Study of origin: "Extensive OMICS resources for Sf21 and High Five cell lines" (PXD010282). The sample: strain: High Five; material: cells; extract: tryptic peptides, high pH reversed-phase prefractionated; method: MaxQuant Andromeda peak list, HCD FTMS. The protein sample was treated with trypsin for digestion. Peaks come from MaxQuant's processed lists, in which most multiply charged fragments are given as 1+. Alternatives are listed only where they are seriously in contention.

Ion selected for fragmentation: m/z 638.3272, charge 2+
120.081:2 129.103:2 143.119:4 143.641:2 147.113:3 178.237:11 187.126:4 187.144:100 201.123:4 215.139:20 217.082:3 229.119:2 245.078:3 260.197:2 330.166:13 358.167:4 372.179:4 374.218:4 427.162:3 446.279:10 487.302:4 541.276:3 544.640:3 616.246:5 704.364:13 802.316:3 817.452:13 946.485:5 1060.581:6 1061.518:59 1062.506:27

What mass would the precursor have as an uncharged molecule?
1274.640 Da. Working: subtract the proton mass 1.00728 from the m/z, then multiply by 2.

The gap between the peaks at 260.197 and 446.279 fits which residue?
A difference of 186.082 is observed; it matches tryptophan (W), residue mass 186.079.

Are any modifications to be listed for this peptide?
No modification to report.

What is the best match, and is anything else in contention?
1) TLDELEEWLK (prob. 99%)

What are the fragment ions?
187.14 = a_2; 1061.52 = y_8; 215.14 = b_2; 817.45 = y_6; 704.36 = y_5; 330.17 = b_3; 446.28 = y_3; 946.49 = y_7; 372.18 = int ELE; 201.12 = int LD-CO; 147.11 = y_1; 245.08 = int DE; 217.08 = int DE-CO; 229.12 = int LD; 260.20 = y_2; 129.10 = y_1-H2O

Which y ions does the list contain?
y1, y2, y3, y5, y6, y7 and y8.

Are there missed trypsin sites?
No missed cleavages.

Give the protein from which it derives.
Muscle-specific protein 300 kDa isoform X1 (LOC118265080, A0A9R0F4L3, Spodoptera frugiperda), residues 3082 to 3091 (shared; other genes: 2).